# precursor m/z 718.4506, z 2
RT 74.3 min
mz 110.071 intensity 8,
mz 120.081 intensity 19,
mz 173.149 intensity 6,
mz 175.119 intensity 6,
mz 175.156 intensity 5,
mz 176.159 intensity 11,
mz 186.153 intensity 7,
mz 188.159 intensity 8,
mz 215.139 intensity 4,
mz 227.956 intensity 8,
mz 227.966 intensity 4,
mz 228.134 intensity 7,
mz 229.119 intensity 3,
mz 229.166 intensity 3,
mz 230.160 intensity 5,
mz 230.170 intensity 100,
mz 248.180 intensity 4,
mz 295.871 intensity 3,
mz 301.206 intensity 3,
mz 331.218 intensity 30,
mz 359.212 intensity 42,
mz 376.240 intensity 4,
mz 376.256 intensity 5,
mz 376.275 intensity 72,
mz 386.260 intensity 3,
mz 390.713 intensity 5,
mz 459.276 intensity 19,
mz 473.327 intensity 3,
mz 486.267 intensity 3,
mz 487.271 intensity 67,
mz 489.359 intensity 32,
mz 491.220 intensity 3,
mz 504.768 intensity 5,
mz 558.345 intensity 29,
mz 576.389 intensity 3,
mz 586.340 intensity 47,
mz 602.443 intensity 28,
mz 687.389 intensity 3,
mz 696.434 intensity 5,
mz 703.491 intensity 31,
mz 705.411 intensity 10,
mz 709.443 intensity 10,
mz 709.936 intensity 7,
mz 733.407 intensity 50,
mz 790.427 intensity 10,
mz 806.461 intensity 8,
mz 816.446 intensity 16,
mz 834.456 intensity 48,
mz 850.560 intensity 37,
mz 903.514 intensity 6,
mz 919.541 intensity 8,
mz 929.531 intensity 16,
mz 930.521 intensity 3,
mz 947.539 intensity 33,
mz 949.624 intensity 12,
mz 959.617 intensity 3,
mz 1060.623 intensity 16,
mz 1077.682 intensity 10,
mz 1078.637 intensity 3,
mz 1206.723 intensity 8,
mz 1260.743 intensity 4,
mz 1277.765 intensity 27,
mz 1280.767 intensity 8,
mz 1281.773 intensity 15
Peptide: (tmt)-EQVFTLIK(tmt)
Match confidence: 99%
Close rivals: none in contention
PTMs: a TMT 6/10/11-plex tag on the N-terminus and a TMT 6/10/11-plex tag on K8; Chemical formula: C62[13C]8H116N12[15N]2O17; Calculated monoisotopic mass: 1434.8852 Da; Precursor mass error: +1.0 ppm; Protein: Karyopherin alpha 3 (Kap-alpha3, O76522); Position in protein: 397-404; Order not shown by the fragments: none
Ions assigned: 376.275: y1, 489.359: y2, 602.443: y3, 703.491: y4, 850.560: y5, 949.624: y6, 1077.682: y7, 359.212: b1, 487.271: b2, 586.340: b3, 733.407: b4, 834.456: b5, 947.539: b6, 1060.623: b7, 816.446: b5-H2O, 929.531: b6-H2O, 930.521: b6-NH3, 331.218: a1, 459.276: a2, 558.345: a3, 705.411: a4, 806.461: a5, 919.541: a6, 709.443: parent-H2O^2+, 709.936: parent-NH3^2+, 215.139: internal TL, 228.134: internal QV, 120.081: immonium F, 230.170: intact tag

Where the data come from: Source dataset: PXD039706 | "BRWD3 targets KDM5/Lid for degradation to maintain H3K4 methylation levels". Taxonomy: Drosophila melanogaster. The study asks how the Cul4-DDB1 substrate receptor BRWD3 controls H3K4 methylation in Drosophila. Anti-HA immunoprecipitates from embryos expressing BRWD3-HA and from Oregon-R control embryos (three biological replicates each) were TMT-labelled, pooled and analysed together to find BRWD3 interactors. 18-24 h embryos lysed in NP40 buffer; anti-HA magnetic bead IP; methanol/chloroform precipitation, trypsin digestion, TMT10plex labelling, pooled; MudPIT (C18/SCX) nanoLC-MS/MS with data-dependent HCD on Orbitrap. Conditions of this sample: material: embryos; time: 18-24 h after egg laying; extract: anti-HA immunoprecipitation; mixed conditions: BRWD3-HA IP and Oregon-R control IP, 3 replicates each. The digest was prepared with trypsin. Setup: Orbitrap Fusion, HCD.